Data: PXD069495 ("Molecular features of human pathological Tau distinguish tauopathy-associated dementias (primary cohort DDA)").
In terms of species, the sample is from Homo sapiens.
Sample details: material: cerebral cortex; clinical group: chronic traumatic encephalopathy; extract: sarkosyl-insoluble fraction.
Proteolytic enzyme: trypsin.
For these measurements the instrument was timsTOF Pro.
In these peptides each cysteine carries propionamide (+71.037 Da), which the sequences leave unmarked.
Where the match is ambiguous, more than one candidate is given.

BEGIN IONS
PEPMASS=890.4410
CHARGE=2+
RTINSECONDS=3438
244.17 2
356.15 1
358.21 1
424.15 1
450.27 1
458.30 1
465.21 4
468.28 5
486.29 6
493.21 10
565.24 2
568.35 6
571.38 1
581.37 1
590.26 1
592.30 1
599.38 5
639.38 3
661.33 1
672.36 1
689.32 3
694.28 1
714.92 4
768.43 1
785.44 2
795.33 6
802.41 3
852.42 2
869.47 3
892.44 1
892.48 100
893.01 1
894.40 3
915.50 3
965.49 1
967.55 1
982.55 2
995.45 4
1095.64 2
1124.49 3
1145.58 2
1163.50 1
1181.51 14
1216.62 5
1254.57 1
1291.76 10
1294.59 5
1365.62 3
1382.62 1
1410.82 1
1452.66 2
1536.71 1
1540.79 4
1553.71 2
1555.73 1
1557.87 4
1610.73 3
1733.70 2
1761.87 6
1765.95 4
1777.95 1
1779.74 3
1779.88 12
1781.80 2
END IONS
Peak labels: 565.24 = y4, 694.28 = y5 +E, 795.33 = y6 +T, 894.40 = y7 +V, 995.45 = y8 +T, 1124.49 = y9 +E, 1181.51 = y10 +G, 1294.59 = y11 +I, 1365.62 = y12 +A, 1452.66 = y13 +S, 1553.71 = y14 +T, 486.29 = b5, 599.38 = b6 +I, 785.44 = b8 +GE, 1163.50 = y10-H2O, 468.28 = b5-H2O, 581.37 = b6-H2O, 967.55 = b10-H2O, 458.30 = a5, 571.38 = a6, 1779.88 = precursor
Peptide call: LLTSAIGETVTECESR
Match probability: 0.99
Elemental formula: C73H126N20O29S | Share of listed intensity explained: 27% | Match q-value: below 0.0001 | Protein match: Nesprin-1 (SYNE1, Q8NF91) | Residues: 4867-4882 | Measured neutral mass: 1778.867 Da